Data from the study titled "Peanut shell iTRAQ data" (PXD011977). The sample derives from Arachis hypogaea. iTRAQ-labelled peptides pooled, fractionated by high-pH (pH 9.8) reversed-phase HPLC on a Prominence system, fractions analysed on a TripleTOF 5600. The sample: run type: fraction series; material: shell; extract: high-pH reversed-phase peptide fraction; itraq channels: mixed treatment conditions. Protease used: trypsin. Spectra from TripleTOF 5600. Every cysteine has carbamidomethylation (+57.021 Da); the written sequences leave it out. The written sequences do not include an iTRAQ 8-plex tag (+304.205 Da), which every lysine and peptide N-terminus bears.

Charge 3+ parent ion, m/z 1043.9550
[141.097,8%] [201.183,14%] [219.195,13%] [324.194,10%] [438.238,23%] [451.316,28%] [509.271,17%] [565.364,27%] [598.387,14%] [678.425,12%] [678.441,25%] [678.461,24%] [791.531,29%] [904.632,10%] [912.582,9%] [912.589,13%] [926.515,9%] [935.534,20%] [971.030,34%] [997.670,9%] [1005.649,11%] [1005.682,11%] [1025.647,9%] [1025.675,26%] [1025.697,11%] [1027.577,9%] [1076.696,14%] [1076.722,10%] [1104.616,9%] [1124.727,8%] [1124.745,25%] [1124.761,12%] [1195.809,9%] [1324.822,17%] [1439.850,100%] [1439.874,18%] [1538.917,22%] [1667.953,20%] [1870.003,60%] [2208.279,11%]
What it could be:
#1 QRPLLIVAEDVESDALATLILNK - 99%
Chemical formula: C126[13C]14H241N35[15N]2O42
Precursor error: +5.2 ppm
Explained intensity: 65%
Bonds covered: 16 of 22
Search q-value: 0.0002
Peak annotations:
- 451.32: y1
- 565.36: y2
- 598.39: b8^2
- 678.44: y3
- 791.53: y4
- 912.59: b5
- 926.52: b14-H2O^2
- 971.03: b15^2
- 1005.65: y6
- 1025.68: b6
- 1027.58: b16^2
- 1076.70: y7
- 1104.62: b18-H2O^2
- 1124.75: b7
- 1324.82: b9
- 1439.85: b10
- 1538.92: b11
- 1667.95: b12
- 1870.00: b14